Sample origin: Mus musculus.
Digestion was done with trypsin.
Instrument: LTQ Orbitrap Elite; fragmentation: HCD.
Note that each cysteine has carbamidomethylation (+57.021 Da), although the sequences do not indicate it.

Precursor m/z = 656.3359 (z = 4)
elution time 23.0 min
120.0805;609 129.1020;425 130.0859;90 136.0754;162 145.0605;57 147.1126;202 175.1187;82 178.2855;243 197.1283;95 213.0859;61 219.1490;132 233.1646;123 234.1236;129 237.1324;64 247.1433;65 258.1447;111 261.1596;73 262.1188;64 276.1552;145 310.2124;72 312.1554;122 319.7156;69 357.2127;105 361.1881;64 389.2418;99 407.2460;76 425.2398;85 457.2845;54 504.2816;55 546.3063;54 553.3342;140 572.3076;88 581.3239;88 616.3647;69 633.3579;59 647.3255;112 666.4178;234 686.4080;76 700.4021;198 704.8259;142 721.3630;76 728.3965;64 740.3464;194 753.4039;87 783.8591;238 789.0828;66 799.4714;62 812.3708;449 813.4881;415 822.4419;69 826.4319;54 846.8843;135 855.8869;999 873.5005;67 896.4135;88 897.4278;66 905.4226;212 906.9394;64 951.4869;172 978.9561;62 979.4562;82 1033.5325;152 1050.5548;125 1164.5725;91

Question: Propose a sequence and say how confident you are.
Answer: IKDPVLFVSGSADEMCEKNLLEK, probability 0.99

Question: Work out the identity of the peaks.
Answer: 147.11: y1; 276.16: y2; 389.24: y3; 616.36: y5; 873.50: y7; 1033.53: y8; 1164.57: y9; 704.83: y11²⁺; 740.35: y12²⁺; 783.86: y13²⁺; 812.37: y14²⁺; 855.89: y15²⁺; 905.42: y16²⁺; 978.96: y17²⁺; 357.21: b3; 553.33: b5; 666.42: b6; 813.49: b7; 407.25: b7²⁺; 129.10: y1-H2O; 130.09: y1-NH3; 258.14: y2-H2O; 846.88: y15-H2O²⁺; 896.41: y16-H2O²⁺; 721.36: b14-NH3²⁺; 145.06: internal SG; 197.13: internal PV; 213.09: internal DP; 219.15: internal FV-CO; 233.16: internal LF-CO; 247.14: internal FV; 261.16: internal LF; 310.21: internal PVL; 312.16: internal DPV; 425.24: internal DPVL; 120.08: Imm-F; 979.46: y17²⁺ isotope